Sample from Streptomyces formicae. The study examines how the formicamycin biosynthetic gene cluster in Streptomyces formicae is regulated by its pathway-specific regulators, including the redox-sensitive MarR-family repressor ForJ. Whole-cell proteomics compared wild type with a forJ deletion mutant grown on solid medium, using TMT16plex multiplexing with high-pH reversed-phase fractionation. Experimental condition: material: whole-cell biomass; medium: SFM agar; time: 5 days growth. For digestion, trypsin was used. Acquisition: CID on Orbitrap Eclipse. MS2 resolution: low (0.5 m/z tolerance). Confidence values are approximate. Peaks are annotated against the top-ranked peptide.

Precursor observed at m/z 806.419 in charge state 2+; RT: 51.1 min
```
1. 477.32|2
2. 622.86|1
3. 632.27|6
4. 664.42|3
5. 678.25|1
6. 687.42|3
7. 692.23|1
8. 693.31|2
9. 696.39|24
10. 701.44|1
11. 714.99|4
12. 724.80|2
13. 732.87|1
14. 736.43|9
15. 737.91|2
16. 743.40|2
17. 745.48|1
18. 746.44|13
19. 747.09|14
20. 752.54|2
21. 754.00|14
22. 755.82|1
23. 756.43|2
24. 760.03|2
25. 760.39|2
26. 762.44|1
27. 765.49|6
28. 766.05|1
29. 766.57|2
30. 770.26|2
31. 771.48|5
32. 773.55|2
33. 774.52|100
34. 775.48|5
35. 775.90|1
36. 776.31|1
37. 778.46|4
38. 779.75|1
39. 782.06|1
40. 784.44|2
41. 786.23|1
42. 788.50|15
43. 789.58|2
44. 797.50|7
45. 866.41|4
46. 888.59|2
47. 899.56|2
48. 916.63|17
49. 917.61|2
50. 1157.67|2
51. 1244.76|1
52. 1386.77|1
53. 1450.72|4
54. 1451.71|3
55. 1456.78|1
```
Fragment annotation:
* 696.39 = y7
* 866.41 = y9 +GL
* 746.44 = b4
* 916.63 = b6 +GL
* 747.09 = b12++
* 899.56 = b6-NH3
* 888.59 = a6
* 797.50 = p-H2O++
* 917.61 = b6 isotope
Suggested sequence: (tmtpro)-ARVDGLPGSSM(ox)TT [about even, 60%]
Neutral mass: 1610.823 Da